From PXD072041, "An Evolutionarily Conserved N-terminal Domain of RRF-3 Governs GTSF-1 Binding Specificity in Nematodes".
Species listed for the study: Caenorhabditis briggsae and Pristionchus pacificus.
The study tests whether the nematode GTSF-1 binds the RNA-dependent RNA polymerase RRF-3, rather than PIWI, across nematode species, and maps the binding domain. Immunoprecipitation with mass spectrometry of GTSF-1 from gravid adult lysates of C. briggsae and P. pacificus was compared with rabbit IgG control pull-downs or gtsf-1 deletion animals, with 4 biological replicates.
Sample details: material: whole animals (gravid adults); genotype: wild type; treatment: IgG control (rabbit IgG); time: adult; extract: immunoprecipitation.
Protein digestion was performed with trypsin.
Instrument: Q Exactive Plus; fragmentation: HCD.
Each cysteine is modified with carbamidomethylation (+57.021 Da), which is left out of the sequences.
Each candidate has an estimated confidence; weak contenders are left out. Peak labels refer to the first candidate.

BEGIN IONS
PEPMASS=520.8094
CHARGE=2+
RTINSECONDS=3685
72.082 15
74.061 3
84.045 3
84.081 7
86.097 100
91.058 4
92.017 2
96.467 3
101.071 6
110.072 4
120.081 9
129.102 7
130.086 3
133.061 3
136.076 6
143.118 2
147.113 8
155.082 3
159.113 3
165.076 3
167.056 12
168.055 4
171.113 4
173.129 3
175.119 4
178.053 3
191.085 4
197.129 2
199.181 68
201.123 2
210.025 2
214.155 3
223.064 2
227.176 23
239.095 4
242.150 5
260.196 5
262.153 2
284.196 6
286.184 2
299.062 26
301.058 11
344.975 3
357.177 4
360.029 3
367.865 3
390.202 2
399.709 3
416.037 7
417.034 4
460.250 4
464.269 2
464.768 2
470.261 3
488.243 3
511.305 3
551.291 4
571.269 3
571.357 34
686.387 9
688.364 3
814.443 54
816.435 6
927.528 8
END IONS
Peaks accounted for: 175.119 -> y1; 262.153 -> y2; 571.357 -> y5; 286.184 -> y5++; 686.387 -> y6; 814.443 -> y8; 927.528 -> y9; 464.269 -> y9++; 227.176 -> b2; 284.196 -> b3; 470.261 -> b5; 199.181 -> a2; 143.118 -> internal-LG-CO; 171.113 -> internal-LG; 173.129 -> internal-IS-CO; 197.129 -> internal-PV; 201.123 -> internal-IS; 242.150 -> internal-LGA; 357.177 -> internal-LGAD; 72.082 -> imm V; 86.097 -> imm L/I; 464.768 -> y9++ M+1
Peptide candidates:
1. ILGADPVISR (99%)
Chemical formula: C46H81N13O14
Error: +1.6 ppm
Bonds covered: 7 of 9
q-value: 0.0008
Source protein: Large ribosomal subunit protein mL44 (WBGene00102745, A0A2A6BW06)
Neutral mass: 1039.604 Da
Order not fixed by the main ion series: P6-I8